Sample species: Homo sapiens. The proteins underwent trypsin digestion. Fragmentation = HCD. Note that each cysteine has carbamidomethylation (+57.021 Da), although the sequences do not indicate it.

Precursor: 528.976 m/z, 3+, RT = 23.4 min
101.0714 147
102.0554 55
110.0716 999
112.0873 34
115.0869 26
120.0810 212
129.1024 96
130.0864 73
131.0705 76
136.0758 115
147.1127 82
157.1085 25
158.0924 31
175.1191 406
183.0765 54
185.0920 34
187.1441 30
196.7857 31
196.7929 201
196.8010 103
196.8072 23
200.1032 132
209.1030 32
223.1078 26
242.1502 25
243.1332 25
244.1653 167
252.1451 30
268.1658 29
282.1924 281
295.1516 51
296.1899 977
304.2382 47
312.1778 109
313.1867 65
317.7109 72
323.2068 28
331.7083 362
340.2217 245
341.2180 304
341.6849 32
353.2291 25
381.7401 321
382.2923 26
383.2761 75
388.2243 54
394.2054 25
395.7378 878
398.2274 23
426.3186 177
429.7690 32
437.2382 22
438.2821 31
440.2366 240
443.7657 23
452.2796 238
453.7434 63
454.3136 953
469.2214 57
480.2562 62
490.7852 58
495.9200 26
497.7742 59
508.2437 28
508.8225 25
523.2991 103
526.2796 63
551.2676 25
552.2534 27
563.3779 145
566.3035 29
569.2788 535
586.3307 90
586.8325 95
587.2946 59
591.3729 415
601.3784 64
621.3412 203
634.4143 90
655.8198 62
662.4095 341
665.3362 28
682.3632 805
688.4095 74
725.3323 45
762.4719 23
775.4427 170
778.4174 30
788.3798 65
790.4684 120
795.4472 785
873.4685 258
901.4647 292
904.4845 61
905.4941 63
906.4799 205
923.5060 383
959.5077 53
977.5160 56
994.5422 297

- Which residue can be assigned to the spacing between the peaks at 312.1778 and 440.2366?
  A residue mass of 128.0586, that of glutamine (Q), matches the observed gap of 128.0588.

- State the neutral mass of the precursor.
  Neutral mass: 1583.906 Da; formula: (m/z − 1.00728) × 3.

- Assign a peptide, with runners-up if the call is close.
  RIIAHAQLLEQHR
Estimated probability: 0.99

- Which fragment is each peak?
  {"101.0714": "imm Q", "102.0554": "imm E", "110.0716": "imm H", "112.0873": "imm R-NH3", "157.1085": "y1-H2O+", "158.0924": "y1-NH3+", "175.1191": "y1+", "200.1032": "AQ internal", "209.1030": "AH internal", "242.1502": "QL internal", "243.1332": "LE internal", "295.1516": "y2-NH3+", "296.1899": "b5++", "312.1778": "y2+", "313.1867": "AQL internal", "331.7083": "b6++", "341.6849": "y5++", "383.2761": "b3+", "395.7378": "b7++", "398.2274": "y6++", "426.3186": "a4+", "440.2366": "y3+", "443.7657": "b8-NH3++", "452.2796": "b8++", "453.7434": "y7-NH3++", "454.3136": "b4+", "497.7742": "y8++", "508.8225": "b9++", "523.2991": "precursor-NH3+++", "551.2676": "y4-H2O+", "552.2534": "y4-NH3+", "563.3779": "a5+", "566.3035": "y9++", "569.2788": "y4+", "591.3729": "b5+", "634.4143": "a6+", "662.4095": "b6+", "665.3362": "y5-NH3+", "682.3632": "y5+", "762.4719": "a7+", "778.4174": "y6-NH3+", "790.4684": "b7+", "795.4472": "y6+", "905.4941": "y7-H2O+", "906.4799": "y7-NH3+", "923.5060": "y7+", "977.5160": "y8-NH3+", "994.5422": "y8+"}